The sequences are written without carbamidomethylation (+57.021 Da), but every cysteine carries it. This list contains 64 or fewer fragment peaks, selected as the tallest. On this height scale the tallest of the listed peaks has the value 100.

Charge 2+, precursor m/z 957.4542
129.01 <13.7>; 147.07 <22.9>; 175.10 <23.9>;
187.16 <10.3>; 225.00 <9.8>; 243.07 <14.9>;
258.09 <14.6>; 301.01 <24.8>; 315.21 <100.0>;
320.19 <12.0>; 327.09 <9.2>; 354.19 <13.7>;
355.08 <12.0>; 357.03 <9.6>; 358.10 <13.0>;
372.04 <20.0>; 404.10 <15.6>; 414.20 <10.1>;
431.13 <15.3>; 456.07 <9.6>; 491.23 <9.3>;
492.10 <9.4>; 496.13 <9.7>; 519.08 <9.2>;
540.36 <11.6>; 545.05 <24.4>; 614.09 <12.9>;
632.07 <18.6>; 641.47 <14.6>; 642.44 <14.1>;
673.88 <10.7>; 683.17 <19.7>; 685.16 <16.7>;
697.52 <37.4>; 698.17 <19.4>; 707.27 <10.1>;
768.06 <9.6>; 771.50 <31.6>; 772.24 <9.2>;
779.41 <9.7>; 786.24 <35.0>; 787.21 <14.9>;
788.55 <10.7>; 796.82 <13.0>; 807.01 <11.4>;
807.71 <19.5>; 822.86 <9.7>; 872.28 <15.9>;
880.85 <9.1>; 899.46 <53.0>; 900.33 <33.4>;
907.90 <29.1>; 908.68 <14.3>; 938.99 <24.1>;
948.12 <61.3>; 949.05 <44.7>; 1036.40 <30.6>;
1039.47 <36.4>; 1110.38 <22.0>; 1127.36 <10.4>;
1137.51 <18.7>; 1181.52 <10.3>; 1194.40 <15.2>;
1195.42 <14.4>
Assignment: (+42.01)-MEQNSTAAGNANPATVPAK, 99%
Modified residues: acetylation on the N-terminus
Chemical formula: C78H128N24O30S
Calculated monoisotopic mass: 1912.8949 Da
Matched intensity: 32%
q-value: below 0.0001
Neutral mass: 1912.894 Da
Order not shown by the fragments: M1-Q3, G9-N12, P13-T15, P17-A18
Labelled peaks:
y1-18 129.01
y1 147.07
y3 315.21
y4 414.20
b3 431.13
b4 545.05
b5-18 614.09
b5 632.07
y7 683.17
b7-18 786.24
precursor-18(2+) 948.12
y11 1039.47
y12 1110.38
y13 1181.52

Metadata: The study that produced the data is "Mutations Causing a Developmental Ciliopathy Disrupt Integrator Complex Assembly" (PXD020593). Organisms in this study: Drosophila melanogaster and Homo sapiens. Experimental condition: strain: S2. Peptides were generated by digestion with trypsin. Instrument used: Orbitrap Fusion. The fragment scans are low resolution (about ±0.5 m/z).